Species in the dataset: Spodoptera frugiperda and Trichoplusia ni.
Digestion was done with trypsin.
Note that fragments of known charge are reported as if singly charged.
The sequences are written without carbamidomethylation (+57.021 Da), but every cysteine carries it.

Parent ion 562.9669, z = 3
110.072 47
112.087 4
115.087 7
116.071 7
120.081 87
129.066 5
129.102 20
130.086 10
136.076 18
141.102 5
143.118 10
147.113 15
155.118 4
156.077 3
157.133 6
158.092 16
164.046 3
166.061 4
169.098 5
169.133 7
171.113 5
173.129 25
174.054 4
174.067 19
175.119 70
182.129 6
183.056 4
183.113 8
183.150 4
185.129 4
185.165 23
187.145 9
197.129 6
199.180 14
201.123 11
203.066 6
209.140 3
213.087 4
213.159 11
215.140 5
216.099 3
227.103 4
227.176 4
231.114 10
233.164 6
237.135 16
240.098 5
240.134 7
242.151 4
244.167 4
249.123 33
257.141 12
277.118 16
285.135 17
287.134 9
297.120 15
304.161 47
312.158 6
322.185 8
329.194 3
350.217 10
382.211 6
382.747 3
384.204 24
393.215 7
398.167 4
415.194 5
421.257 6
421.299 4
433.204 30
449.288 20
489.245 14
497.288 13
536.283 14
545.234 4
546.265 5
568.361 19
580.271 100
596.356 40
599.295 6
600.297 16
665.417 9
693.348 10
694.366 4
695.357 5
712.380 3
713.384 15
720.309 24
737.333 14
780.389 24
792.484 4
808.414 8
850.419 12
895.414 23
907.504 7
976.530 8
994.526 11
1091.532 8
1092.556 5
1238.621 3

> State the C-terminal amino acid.
Arginine, written R.

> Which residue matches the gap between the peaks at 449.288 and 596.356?
The step is 147.068; phenylalanine (F) has residue mass 147.068 and matches it.

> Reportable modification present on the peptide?
The answer is no.

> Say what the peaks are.
175.119 y1 +R
304.161 y2 +E
433.204 y3 +E
580.271 y4 +F
693.348 y5 +L
780.389 y6 +S
895.414 y7 +D
1091.532 y9 +PV
546.265 y9++
213.159 b2 +VL
449.288 b4 +VH
596.356 b5 +F
792.484 b7 +PV
907.504 b8 +D
994.526 b9 +S
158.092 y1-NH3
287.134 y2-NH3
415.194 y3-H2O
976.530 b9-H2O
185.165 a2
568.361 a5
169.133 PV-CO internal
173.129 SL-CO internal
183.113 SL-H2O internal
197.129 PV internal
201.123 SL internal
203.066 DS internal
209.140 VH-CO internal
237.135 VH internal
249.123 FE-CO internal
257.141 HF-CO internal
277.118 FE internal
285.135 HF internal
312.158 PVD internal
350.217 LVH internal
384.204 VHF internal
497.288 LVHF internal
110.072 Imm-H
112.087 Imm-R-NH3
120.081 Imm-F

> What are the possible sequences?
* VLVHFPVDSLFEER	0.99